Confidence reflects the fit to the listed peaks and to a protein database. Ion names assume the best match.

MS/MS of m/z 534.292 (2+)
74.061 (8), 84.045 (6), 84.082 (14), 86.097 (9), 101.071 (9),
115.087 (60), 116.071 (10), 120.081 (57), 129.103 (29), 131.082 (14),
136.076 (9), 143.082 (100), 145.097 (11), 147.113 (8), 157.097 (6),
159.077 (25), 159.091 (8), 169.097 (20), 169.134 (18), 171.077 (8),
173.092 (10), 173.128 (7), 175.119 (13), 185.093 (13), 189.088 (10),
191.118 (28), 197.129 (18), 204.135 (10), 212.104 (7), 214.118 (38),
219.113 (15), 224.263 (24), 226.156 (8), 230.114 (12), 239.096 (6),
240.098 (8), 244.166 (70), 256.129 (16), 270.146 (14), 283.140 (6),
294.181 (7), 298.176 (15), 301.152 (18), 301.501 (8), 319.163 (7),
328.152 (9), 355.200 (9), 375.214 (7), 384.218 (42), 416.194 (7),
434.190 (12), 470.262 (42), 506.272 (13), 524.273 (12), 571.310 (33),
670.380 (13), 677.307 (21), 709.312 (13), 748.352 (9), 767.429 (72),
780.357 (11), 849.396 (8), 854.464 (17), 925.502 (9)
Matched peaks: 147.113 = y1 | 244.166 = y2 | 470.262 = y4 | 571.310 = y5 | 670.380 = y6 | 767.429 = y7 | 384.218 = y7 2+ | 854.464 = y8 | 925.502 = y9 | 143.082 = b2 | 214.118 = b3 | 301.152 = b4 | 129.103 = y1-H2O | 226.156 = y2-H2O | 355.200 = y3-H2O | 375.214 = y7-H2O 2+ | 283.140 = b4-H2O | 115.087 = a2 | 131.082 = internal-AS-CO | 157.097 = internal-SP-CO | 159.077 = internal-AS | 169.134 = internal-PV-CO | 185.093 = internal-SP | 197.129 = internal-PV | 212.104 = internal-AAS-H2O | 230.114 = internal-AAS | 256.129 = internal-ASP | 298.176 = internal-PVT | 328.152 = internal-TPE | 524.273 = internal-PVTPE | 74.061 = imm(T) | 84.045 = imm(E-H2O) | 84.082 = imm(K-NH3)
Rank 1: AAASPVTPEPK [firm]
Modifications: none | Calculated mass: 1066.5659 Da | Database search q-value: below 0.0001 | Observed mass: 1066.569 Da | Order not shown by the fragments: P8-E9
Likely interfering peptide: FATAGSVDDGK, charge 2, m/z 534.26; its peaks: 204.135 = y2 | 219.113 = b2 | 319.163 = y3 | 434.190 = y4 | 677.307 = y7 | 748.352 = y8 | 849.396 = y9

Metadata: Sample from Streptomyces peucetius subsp. caesius. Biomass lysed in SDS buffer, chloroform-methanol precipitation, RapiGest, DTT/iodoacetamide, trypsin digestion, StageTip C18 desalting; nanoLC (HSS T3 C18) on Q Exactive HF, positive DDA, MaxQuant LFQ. The digestion used trypsin. Instrument used: Q Exactive HF. Fragmentation used: HCD.